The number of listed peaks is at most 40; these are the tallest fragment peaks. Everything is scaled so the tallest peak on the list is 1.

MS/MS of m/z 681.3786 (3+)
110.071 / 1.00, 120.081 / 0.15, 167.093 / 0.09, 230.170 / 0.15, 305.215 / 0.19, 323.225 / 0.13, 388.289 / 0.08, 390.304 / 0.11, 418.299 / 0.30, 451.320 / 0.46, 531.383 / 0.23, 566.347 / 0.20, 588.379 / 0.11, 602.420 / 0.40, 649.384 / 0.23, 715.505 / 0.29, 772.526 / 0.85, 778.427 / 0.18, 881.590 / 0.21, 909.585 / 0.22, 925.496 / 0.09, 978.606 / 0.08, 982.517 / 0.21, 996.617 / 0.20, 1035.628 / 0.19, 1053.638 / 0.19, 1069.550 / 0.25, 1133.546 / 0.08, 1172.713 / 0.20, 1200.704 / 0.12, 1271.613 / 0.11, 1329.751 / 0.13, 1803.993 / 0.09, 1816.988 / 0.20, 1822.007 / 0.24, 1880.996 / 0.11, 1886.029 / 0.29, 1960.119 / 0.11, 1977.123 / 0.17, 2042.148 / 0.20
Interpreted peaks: 451.32 y1+, 566.35 y2+, 1133.55 y7+, 418.30 b1+, 531.38 b2+, 602.42 b3+, 715.51 b4+, 772.53 b5+, 909.59 b6+, 996.62 b7+, 1053.64 b8+, 1200.70 b9+, 1329.75 b10+, 649.38 y3-CH4SO+, 778.43 y4-CH4SO+, 925.50 y5-CH4SO+, 982.52 y6-CH4SO+, 1069.55 y7-CH4SO+, 978.61 b7-H2O+, 1035.63 b8-H2O+, 390.30 a1+, 881.59 a6+, 1172.71 a9+, 110.07 immonium H, 120.08 immonium F, 305.22 whole tag
Ranking:
1. [TMTpro]-IIALGHSGFEM[Oxidation]DK[TMTpro] - 99%
Molecular formula: C79[13C]14H150N18[15N]4O26S
Matched intensity: 76%
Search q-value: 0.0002
Taxon: Rattus norvegicus
Stretches of unproven order: none

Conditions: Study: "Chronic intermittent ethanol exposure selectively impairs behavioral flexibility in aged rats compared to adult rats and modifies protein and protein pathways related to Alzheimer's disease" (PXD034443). The sample was sourced from Rattus norvegicus. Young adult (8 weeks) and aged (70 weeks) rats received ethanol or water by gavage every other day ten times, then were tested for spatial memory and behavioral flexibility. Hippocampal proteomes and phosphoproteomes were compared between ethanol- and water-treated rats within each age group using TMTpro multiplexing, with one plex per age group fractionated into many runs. Sample details: material: hippocampus; time: young adult (8 weeks old at start); tmt mix: ethanol gavage and water gavage rats; fraction: 11. The protein sample was treated with trypsin for digestion. The mass spectrometer was Q Exactive HF.